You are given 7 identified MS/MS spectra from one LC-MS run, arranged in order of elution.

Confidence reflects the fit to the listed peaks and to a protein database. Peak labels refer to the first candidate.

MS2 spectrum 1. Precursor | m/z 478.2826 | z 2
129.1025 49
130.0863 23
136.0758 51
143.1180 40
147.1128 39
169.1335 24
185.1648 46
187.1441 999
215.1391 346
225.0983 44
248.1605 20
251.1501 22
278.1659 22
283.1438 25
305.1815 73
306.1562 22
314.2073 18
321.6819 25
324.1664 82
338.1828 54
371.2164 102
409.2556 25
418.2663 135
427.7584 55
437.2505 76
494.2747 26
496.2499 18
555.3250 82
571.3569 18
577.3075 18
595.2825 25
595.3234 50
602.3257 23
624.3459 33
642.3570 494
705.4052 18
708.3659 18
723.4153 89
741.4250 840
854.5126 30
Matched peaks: y1-H2O at 129.1025 | y1-NH3 at 130.0863 | y1 at 147.1128 | a2 at 187.1441 | b2 at 215.1391 | SH internal at 225.0983 | y2 at 248.1605 | HL internal at 251.1501 | y5^2 at 278.1659 | y3 at 305.1815 | VSH-H2O internal at 306.1562 | b3 at 314.2073 | y6^2 at 321.6819 | VSH internal at 324.1664 | SHL internal at 338.1828 | y7^2 at 371.2164 | y4 at 418.2663 | y8^2 at 427.7584 | LVSH internal at 437.2505 | y5 at 555.3250 | y6-H2O at 624.3459 | y6 at 642.3570 | y7-H2O at 723.4153 | y7 at 741.4250 | y8 at 854.5126
First choice: TLVSHLGTK (prob. 99%)
PTMs: none
Molecular formula: C42H74N12O13
Precursor error: +0.9 ppm
Matched intensity: 90%
Cleavages seen: 8 of 8

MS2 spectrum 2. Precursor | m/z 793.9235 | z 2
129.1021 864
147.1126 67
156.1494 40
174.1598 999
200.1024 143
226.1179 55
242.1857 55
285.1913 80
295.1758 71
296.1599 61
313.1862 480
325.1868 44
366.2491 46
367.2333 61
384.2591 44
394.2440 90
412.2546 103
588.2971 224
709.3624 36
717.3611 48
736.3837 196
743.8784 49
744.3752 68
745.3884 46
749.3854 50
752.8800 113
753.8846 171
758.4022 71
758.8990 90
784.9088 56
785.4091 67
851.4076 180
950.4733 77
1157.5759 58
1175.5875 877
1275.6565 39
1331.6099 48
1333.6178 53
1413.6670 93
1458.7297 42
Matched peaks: y1-H2O at 129.1021 | y1 at 147.1126 | b2 at 200.1024 | PQ internal at 226.1179 | a3 at 285.1913 | b3-H2O at 295.1758 | b3-NH3 at 296.1599 | b3 at 313.1862 | VPQ internal at 325.1868 | a4 at 384.2591 | b4-H2O at 394.2440 | b4 at 412.2546 | y12^2 at 588.2971 | y8 at 736.3837 | precursor-H2O^2 at 784.9088 | precursor-NH3^2 at 785.4091 | y9 at 851.4076 | y10 at 950.4733 | y12-H2O at 1157.5759 | y12 at 1175.5875
First choice: QALVPQVDGLTSGSSK (prob. 90%)
PTMs: none
Molecular formula: C67H115N19O25
Precursor error: +0.8 ppm
Matched intensity: 63%
Cleavages seen: 7 of 15

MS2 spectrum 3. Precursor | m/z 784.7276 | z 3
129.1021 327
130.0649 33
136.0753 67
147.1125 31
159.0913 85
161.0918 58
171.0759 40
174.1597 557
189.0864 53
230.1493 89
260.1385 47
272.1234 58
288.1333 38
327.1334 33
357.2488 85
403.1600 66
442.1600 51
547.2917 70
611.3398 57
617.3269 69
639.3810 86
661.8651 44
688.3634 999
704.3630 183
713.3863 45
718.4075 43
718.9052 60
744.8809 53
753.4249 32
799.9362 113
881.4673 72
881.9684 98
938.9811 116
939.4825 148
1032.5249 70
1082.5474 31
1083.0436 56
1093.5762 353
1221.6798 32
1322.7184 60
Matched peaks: y1-H2O at 129.1021 | imm(Y) at 136.0753 | y1 at 147.1125 | imm(W) at 159.0913 | a2 at 161.0918 | b2-H2O at 171.0759 | b2 at 189.0864 | b3-H2O at 272.1234 | y3 at 357.2488 | TWD internal at 403.1600 | DYY internal at 442.1600 | y10^2 at 547.2917 | y11^2 at 611.3398 | y6 at 639.3810 | y12^2 at 661.8651 | y13^2 at 718.4075 | y13^2 isotope at 718.9052 | y7 at 753.4249 | y14^2 at 799.9362 | y15^2 at 881.4673 | y15^2 isotope at 881.9684 | y16^2 at 938.9811 | y16^2 isotope at 939.4825 | y18^2 at 1082.5474 | y18^2 isotope at 1083.0436 | y10 at 1093.5762 | y11 at 1221.6798 | y12 at 1322.7184
First choice: TSTWDYYITKPGWNPNAPLK (prob. 99%)
PTMs: none
Molecular formula: C111H158N26O31
Precursor error: +1.0 ppm
Matched intensity: 52%
Cleavages seen: 12 of 19

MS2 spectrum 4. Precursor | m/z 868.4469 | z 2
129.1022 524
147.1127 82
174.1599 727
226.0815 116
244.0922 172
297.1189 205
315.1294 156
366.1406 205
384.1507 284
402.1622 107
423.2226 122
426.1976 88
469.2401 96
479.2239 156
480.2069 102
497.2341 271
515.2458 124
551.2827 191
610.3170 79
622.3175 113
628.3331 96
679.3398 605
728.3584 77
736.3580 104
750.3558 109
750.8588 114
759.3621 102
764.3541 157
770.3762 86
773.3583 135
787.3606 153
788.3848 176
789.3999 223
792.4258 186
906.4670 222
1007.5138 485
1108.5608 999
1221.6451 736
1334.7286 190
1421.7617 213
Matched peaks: y1-H2O at 129.1022 | y1 at 147.1127 | b2-H2O at 226.0815 | b2 at 244.0922 | b3-H2O at 297.1189 | b3 at 315.1294 | b4-H2O at 384.1507 | b4 at 402.1622 | y3 at 423.2226 | b5-H2O at 497.2341 | b5 at 515.2458 | y5 at 551.2827 | b6-H2O at 610.3170 | y6 at 622.3175 | b6 at 628.3331 | y7 at 679.3398 | y8 at 792.4258 | y9 at 906.4670 | y10 at 1007.5138 | y11 at 1108.5608 | y12 at 1221.6451 | y13 at 1334.7286 | y14 at 1421.7617
First choice: ENASLLTTNIGAGAFEK (prob. 99%)
PTMs: none
Molecular formula: C75H122N20O27
Precursor error: +0.2 ppm
Matched intensity: 69%
Cleavages seen: 13 of 16

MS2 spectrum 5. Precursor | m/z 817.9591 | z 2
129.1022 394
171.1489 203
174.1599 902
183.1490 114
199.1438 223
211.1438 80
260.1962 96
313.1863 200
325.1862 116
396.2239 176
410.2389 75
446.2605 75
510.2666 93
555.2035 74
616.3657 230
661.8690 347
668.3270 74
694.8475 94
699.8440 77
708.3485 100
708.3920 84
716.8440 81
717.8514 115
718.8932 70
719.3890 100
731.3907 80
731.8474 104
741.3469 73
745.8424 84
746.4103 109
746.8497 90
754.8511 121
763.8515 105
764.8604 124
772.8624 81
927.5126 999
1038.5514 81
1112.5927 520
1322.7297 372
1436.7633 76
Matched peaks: y1-H2O at 129.1022 | a2 at 171.1489 | PL-CO internal at 183.1490 | b2 at 199.1438 | PL internal at 211.1438 | y2 at 260.1962 | b3 at 313.1863 | NPL internal at 325.1862 | PLGQ internal at 396.2239 | b4 at 410.2389 | y4 at 446.2605 | y6 at 616.3657 | y13^2 at 661.8690 | y14^2 at 718.8932 | y14^2 isotope at 719.3890 | y7 at 731.3907 | y9 at 927.5126 | y10-NH3 at 1038.5514 | y11 at 1112.5927 | y13 at 1322.7297 | y14 at 1436.7633
First choice: VVNPLGQPVDGLGEIK (prob. 99%)
PTMs: none
Molecular formula: C73H123N19O23
Precursor error: -0.2 ppm
Matched intensity: 64%
Cleavages seen: 9 of 15

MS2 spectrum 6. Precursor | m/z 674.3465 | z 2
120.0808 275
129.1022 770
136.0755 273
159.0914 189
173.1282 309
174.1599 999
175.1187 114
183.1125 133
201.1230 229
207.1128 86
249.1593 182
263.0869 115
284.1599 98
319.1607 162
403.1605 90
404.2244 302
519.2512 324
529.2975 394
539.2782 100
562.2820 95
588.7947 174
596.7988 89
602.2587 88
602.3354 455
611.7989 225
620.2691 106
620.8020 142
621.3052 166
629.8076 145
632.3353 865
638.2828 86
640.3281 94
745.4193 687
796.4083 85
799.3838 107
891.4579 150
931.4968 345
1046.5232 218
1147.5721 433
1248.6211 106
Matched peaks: imm(W) at 159.0914 | a2 at 173.1282 | y1 at 175.1187 | b2-H2O at 183.1125 | b2 at 201.1230 | b3-H2O at 284.1599 | TDW internal at 403.1605 | y4 at 404.2244 | y5 at 519.2512 | y6 at 632.3353 | y7 at 745.4193 | y8 at 931.4968 | y9 at 1046.5232 | y10 at 1147.5721 | y11 at 1248.6211
First choice: VTTDWILDATGR (prob. 99%)
PTMs: none
Molecular formula: C59H94N16O20
Precursor error: -3.4 ppm
Matched intensity: 44%
Cleavages seen: 9 of 11

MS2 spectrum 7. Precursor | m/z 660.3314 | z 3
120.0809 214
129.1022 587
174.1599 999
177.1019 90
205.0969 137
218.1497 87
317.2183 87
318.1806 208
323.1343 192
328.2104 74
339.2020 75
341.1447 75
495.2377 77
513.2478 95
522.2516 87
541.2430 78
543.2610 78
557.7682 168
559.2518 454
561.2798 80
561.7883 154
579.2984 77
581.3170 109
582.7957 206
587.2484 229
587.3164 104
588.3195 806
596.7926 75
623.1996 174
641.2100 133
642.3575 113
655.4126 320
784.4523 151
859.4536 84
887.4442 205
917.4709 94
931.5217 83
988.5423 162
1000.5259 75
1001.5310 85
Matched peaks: imm(F) at 120.0809 | y1-H2O at 129.1022 | y2 at 218.1497 | y3 at 317.2183 | y6^2 at 328.2104 | b4-H2O at 341.1447 | y6 at 655.4126 | y7 at 784.4523 | y8 at 931.5217 | y9 at 988.5423
First choice: EGATVTGLDM(ox)GFEPLQVAK (prob. 90%)
PTMs: oxidation on M10
Molecular formula: C86H139N21O30S
Precursor error: +0.3 ppm
Matched intensity: 25%
Cleavages seen: 6 of 18

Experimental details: Enzymatic digestion was performed using trypsin. Source instrument: Q Exactive HF.